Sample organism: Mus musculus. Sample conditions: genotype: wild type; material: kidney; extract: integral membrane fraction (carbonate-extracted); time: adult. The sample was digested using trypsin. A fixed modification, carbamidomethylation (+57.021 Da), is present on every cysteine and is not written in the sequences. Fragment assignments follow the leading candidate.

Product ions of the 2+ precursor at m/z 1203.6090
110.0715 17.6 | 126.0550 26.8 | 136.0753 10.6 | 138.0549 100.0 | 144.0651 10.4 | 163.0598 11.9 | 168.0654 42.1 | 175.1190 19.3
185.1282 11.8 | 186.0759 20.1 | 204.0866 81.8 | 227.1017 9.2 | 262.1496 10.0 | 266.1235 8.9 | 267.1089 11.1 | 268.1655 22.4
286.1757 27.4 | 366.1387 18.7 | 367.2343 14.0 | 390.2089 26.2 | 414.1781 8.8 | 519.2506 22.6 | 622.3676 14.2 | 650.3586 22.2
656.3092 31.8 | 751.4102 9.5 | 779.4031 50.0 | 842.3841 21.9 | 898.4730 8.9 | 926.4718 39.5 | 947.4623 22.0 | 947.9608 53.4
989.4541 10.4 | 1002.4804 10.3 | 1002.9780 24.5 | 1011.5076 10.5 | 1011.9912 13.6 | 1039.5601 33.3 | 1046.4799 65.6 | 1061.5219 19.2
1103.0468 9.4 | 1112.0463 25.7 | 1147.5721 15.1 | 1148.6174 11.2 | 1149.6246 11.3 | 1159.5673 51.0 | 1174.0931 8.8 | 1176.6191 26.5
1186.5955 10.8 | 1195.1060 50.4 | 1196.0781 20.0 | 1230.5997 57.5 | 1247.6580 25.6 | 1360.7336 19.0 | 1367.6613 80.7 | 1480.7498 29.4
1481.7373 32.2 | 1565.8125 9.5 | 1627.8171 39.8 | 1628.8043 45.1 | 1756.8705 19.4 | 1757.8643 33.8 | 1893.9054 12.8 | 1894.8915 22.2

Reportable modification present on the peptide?
No reportable modification.

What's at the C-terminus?
R = arginine.

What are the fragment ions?
y1+ 175.1190; y2+ 262.1496; y3+ 390.2089; y4+ 519.2506; y5+ 656.3092; y6+ 842.3841; y7+ 989.4541; y8+ 1046.4799; y9+ 1159.5673; y10+ 1230.5997; y11+ 1367.6613; y12+ 1480.7498; y13+ 1627.8171; y14+ 1756.8705; y15+ 1893.9054; y15++ 947.4623; y16++ 1011.5076; b2+ 185.1282; b3+ 286.1757; b6+ 650.3586; b7+ 779.4031; b8+ 926.4718; b9+ 1039.5601; b10+ 1176.6191; b11+ 1247.6580; b12+ 1360.7336; y16-H2O++ 1002.4804; y16-NH3++ 1002.9780; y18-NH3++ 1103.0468; b3-H2O+ 268.1655; b4-H2O+ 367.2343; a6+ 622.3676; a7+ 751.4102; a8+ 898.4730; a10+ 1148.6174; p-NH3++ 1195.1060; int(QH) 266.1235; int(HE) 267.1089; int(HEF) 414.1781; imm(H) 110.0715; a10+ isotope 1149.6246; y14+ isotope 1757.8643

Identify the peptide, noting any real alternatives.
1. IATVQHEFLHALGFWHEQSR, 0.99

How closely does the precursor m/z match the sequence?
The theoretical value, m/z 1203.6087, yields a relative error of +0.2 ppm.